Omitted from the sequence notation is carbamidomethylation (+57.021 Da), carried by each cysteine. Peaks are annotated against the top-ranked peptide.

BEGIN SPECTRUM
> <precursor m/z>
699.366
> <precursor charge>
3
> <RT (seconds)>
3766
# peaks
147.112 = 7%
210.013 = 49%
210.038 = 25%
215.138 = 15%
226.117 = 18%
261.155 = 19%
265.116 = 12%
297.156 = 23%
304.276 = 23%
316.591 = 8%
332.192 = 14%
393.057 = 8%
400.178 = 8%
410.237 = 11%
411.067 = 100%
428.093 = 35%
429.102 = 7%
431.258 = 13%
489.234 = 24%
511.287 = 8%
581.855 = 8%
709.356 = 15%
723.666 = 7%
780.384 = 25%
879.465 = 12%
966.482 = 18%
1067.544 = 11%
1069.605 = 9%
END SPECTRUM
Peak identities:
* 147.112 = y1+
* 261.155 = y2+
* 332.192 = y3+
* 431.258 = y4+
* 709.356 = y6+
* 780.384 = y7+
* 879.465 = y8+
* 966.482 = y9+
* 1067.544 = y10+
* 489.234 = b4-H2O+
* 265.116 = a2+
* 297.156 = internal PQA
* 410.237 = internal PQAI
Putative peptide: EYLTPQAILTSVADYVANK
Chance of being right: 99%
Modified residues: none | Intensity explained: 38% | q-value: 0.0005 | Species: Toxoplasma gondii | Neutral mass: 2095.076 Da | Residues whose order the peaks leave open: E1-L9, D14-Y15

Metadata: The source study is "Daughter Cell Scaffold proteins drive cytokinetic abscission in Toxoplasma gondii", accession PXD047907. Organism(s): Toxoplasma gondii GT1. Recorded for this sample: material: tachyzoites. Digestion: trypsin. Tandem mass spectra were obtained on Q Exactive.